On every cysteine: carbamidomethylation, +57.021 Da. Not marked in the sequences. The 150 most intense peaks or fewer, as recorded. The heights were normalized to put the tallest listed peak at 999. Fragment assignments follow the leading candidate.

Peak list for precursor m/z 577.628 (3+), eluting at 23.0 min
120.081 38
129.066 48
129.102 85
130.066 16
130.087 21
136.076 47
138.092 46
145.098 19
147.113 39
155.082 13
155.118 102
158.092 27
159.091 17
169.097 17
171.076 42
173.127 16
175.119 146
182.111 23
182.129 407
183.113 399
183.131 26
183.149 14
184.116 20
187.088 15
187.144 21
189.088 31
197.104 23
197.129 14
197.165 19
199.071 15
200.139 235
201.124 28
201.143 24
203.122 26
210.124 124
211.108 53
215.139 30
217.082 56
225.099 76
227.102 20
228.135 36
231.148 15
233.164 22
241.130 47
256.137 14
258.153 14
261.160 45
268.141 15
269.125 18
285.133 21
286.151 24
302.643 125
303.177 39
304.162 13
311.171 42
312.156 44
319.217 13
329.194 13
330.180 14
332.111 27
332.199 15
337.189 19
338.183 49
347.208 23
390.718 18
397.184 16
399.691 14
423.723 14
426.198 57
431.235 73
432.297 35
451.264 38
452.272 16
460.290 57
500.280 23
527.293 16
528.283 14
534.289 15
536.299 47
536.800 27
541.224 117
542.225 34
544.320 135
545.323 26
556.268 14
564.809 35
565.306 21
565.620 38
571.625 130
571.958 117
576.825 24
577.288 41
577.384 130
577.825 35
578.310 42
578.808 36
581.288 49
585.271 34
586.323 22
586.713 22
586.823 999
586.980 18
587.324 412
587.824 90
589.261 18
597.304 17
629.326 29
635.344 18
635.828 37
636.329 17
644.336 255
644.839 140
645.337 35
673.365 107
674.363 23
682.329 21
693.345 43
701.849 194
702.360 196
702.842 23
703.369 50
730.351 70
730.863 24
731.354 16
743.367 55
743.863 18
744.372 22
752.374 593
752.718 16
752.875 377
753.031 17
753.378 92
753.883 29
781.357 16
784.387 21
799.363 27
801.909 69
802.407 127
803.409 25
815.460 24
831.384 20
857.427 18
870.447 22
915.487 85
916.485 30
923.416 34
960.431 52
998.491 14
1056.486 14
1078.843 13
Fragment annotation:
ion	m/z
y1 +R	175.119
y2 +Q	303.177
y3 +Q	431.235
y4 +L	544.320
y5 +E	673.365
y5++	337.189
y6 +E	802.407
y7 +I	915.487
y8++ +R	536.299
y9++ +T	586.823
y10++ +D	644.336
y11++ +D	701.849
y12++ +T	752.374
y13++ +V	801.909
b2 +QV	228.135
y1-NH3	158.092
y2-NH3	286.151
y4-NH3	527.293
y10-NH3++	635.828
y12-H2O++	743.367
b2-H2O	210.124
b2-NH3	211.108
b3-H2O	311.171
b3-NH3	312.156
b4-H2O	426.198
b5-H2O	541.224
b7-NH3	799.363
b7-H2O++	399.691
b10-H2O++	585.271
a2	200.139
prec-H2O+++	571.625
internal VT-CO	173.127
internal VT-H2O	183.113
internal TD-CO	189.088
internal TD-H2O	199.071
internal VT	201.124
internal TD	217.082
internal TDD	332.111
internal TRIE	500.280
internal VT-H2O M+1	184.116
a2 M+1	201.143
y8++ M+1	536.800
b5-H2O M+1	542.225
y4 M+1	545.323
prec-H2O+++ M+1	571.958
y9++ M+1	587.324
y9++ M+2	587.824
y10-NH3++ M+1	636.329
y10++ M+1	644.839
y10++ M+2	645.337
y5 M+1	674.363
y12-H2O++ M+1	743.863
y12++ M+1	752.875
y12++ M+2	753.378
y12++ M+3	753.883
y6 M+1	803.409
y7 M+1	916.485
First choice: QVTDDTRIEELQQR
Confidence in the match: 99%
Mods: none
Molecular formula: C70H119N23O28
Calculated monoisotopic mass: 1729.8595 Da
Share of listed intensity explained: 65%
Bond coverage: 13 of 13
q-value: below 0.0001
Species: Echinococcus multilocularis
Measured neutral mass: 1729.862 Da
Residues the ladder does not order: none

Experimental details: The sample was sourced from Echinococcus multilocularis. Experimental condition: material: metacestode vesicle tissue; method: nanoLC C18, Q Exactive, data-dependent label-free. Digestion: trypsin. The method of fragmentation was HCD.